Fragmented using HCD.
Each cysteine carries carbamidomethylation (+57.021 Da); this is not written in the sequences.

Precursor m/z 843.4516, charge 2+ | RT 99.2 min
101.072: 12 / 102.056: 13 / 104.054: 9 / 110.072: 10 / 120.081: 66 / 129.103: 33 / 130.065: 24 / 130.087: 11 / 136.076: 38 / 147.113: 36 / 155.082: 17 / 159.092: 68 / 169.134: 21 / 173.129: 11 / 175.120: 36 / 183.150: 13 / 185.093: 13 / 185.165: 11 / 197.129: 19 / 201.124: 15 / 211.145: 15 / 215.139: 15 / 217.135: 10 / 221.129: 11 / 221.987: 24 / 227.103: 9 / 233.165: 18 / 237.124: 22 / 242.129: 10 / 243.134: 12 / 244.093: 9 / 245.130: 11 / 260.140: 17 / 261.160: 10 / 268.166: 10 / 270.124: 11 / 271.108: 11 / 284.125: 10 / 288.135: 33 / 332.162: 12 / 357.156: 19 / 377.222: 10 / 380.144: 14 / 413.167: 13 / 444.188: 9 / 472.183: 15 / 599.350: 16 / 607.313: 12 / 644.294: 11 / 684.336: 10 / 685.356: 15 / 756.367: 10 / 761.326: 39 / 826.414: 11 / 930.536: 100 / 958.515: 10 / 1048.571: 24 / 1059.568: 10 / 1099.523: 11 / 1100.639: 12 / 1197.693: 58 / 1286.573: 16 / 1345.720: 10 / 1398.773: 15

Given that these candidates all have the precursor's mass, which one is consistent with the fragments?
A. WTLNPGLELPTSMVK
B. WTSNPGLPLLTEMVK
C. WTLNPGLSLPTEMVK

B
Matched ions (b and y): 4 for A, 10 for B and 5 for C.

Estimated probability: 0.99
Ion assignments:
mz,ion
102.056,E immonium
104.054,M immonium
129.103,y(1)-H2O
130.087,y(1)-NH3
147.113,y(1)
159.092,W immonium
260.140,a(2)
268.166,PGL internal
270.124,b(2)-H2O
288.135,b(2)
357.156,b(3)-H2O
377.222,y(3)
472.183,b(4)-NH3
599.350,y(11)++
607.313,y(5)
685.356,PLLTEM internal
756.367,b(7)
930.536,y(8)
1100.639,y(10)
1197.693,y(11)
1398.773,y(13)